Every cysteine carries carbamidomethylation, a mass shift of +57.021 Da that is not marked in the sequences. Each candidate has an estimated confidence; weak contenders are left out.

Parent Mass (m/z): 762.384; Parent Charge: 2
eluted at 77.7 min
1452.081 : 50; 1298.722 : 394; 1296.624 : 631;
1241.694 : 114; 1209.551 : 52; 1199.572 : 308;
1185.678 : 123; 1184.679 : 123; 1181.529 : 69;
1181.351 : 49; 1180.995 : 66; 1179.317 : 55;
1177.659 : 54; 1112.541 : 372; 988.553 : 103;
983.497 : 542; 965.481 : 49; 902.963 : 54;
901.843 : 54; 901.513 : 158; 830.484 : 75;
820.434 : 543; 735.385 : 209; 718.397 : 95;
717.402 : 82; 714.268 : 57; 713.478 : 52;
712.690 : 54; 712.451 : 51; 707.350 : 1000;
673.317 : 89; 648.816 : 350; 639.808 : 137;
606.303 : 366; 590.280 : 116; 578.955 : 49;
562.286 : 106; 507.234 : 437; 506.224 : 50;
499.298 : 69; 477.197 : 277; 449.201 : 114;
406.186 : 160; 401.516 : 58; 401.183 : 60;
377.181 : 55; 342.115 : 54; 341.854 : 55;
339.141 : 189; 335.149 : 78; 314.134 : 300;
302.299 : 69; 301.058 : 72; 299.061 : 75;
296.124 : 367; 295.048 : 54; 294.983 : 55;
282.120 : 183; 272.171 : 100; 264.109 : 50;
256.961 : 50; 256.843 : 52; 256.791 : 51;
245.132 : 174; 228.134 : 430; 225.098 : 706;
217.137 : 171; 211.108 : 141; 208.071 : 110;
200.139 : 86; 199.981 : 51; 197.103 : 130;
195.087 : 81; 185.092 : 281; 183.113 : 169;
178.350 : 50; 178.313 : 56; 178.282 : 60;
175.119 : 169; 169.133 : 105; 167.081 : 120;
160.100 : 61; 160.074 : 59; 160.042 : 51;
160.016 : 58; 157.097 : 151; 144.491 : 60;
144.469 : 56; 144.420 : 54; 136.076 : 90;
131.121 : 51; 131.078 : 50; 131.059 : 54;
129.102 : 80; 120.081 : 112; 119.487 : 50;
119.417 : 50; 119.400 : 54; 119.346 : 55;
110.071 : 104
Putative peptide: LNPSEYLTVTACR, probability 99%
PTMs: only the fixed ones
Elemental formula: C65H106N18O22S
Matched intensity: 52%
Cleavages seen: 11 of 12
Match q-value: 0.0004
Protein: Swi snf complex protein (A0A0F7STE5)
Neutral mass: 1522.753 Da
Order taken from the database: L1-N2
Peak identities: 136.076 -> Y immonium | 157.097 -> PS-CO internal | 167.081 -> PS-H2O internal | 175.119 -> y1+ | 185.092 -> PS internal | 200.139 -> a2+ | 211.108 -> b2-NH3+ | 228.134 -> b2+ | 296.124 -> PSE-H2O internal | 314.134 -> PSE internal | 335.149 -> y2+ | 406.186 -> y3+ | 477.197 -> PSEY internal | 507.234 -> y4+ | 590.280 -> PSEYL internal | 606.303 -> y5+ | 639.808 -> y11-H2O++ | 648.816 -> y11++ | 707.350 -> y6+ | 820.434 -> y7+ | 965.481 -> y8-H2O+ | 983.497 -> y8+ | 1112.541 -> y9+ | 1199.572 -> y10+ | 1296.624 -> y11+

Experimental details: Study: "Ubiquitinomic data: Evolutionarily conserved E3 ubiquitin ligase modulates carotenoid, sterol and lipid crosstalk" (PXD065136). The material is from Phaffia rhodozyma. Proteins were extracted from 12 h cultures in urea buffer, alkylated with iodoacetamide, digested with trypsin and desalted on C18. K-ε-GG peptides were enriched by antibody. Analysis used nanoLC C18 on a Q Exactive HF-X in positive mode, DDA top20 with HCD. Sample conditions: strain: CBS 6938; material: cells; time: 12 h culture; extract: K-ε-GG ubiquitin remnant peptide enrichment. Peptides were generated by digestion with trypsin. Spectra were acquired by HCD fragmentation; the instrument was Q Exactive HF-X.